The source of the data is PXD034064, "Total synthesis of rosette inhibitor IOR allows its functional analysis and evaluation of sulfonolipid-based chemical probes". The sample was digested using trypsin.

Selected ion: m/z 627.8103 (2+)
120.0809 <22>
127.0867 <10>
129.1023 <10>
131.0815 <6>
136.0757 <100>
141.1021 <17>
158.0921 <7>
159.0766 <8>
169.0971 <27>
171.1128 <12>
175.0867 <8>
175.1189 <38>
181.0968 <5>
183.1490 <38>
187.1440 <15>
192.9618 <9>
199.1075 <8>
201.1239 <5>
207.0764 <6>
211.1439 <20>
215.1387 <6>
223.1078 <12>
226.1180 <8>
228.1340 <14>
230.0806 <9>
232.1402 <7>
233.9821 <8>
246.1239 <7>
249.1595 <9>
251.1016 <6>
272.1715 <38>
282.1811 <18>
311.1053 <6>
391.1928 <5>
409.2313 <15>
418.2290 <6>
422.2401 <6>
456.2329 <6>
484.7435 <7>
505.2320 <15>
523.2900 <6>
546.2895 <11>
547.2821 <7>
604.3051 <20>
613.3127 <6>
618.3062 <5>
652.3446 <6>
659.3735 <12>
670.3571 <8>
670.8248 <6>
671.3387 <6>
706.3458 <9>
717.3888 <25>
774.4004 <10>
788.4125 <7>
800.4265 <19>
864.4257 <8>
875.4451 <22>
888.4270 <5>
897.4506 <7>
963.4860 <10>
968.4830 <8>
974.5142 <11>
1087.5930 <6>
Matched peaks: 136.0757: imm. Y, 175.1189: y1, 717.3888: y6, 604.3051: y5, 800.4265: y7-CH4SO, 505.2320: y4, 228.1340: b3, 963.4860: y8-CH4SO, 864.4257: b8, 158.0921: y1-NH3, 391.1928: b4
Proposed sequence: GGLYM(+15.99)LVNSER (confident, 99%)
Elemental formula: C53H87N15O18S
Precursor mass error: -1.1 ppm
Explained intensity: 32%
Cleavages seen: 7 of 10
Source protein: Uncharacterized protein (PTSG_08603, F2UK56)
Protein positions: 956-966
Precursor neutral mass: 1253.606 Da
Another precursor seems to contribute: APLVSGIAEAAEK, 2+, precursor 628.35. Ions: 169.0971: b2, 282.1811: b3, 418.2290: y4, 618.3062: y6, 788.4125: y8, 875.4451: y9, 974.5142: y10, 1087.5930: y11